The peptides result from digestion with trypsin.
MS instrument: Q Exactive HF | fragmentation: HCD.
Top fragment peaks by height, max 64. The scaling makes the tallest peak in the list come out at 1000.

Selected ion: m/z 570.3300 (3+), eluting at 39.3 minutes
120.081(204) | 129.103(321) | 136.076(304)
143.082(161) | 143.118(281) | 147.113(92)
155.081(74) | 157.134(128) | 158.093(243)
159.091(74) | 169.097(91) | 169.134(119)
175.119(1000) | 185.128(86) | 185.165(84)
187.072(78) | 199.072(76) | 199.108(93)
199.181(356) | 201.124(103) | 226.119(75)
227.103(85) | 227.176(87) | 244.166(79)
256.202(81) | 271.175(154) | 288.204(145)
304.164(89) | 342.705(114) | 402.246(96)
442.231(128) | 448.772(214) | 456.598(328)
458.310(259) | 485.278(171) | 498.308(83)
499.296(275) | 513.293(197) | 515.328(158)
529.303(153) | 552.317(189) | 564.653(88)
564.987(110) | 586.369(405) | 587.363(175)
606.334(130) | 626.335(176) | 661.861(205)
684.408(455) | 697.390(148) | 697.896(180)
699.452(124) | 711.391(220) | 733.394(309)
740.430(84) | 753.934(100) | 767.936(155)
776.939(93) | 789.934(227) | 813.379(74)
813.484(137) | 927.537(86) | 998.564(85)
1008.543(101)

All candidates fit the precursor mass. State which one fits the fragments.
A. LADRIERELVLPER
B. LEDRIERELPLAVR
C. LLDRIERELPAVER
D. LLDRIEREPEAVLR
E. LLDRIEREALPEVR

D fits best. In terms of matched b and y ions, the counts are 4 for A, 4 for B, 12 for C, 16 for D and 11 for E.

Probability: 0.99
Peak assignments: y1 at 175.119, y2 at 288.204, y4 at 458.310, y6 at 684.408, y6++ at 342.705, y8++ at 485.278, y10++ at 606.334, y11+++ at 456.598, b2 at 227.176, b4 at 498.308, b6 at 740.430, b7++ at 448.772, b8++ at 513.293, b10++ at 626.335, b11++ at 661.861, b12++ at 711.391, b13++ at 767.936, y1-NH3 at 158.093, y2-NH3 at 271.175, y12-NH3++ at 733.394, y13-NH3++ at 789.934, b8-NH3 at 1008.543, a2 at 199.181, precursor-NH3+++ at 564.653, internal EP-CO at 199.108, internal EP at 227.103, precursor-NH3+++ 13C at 564.987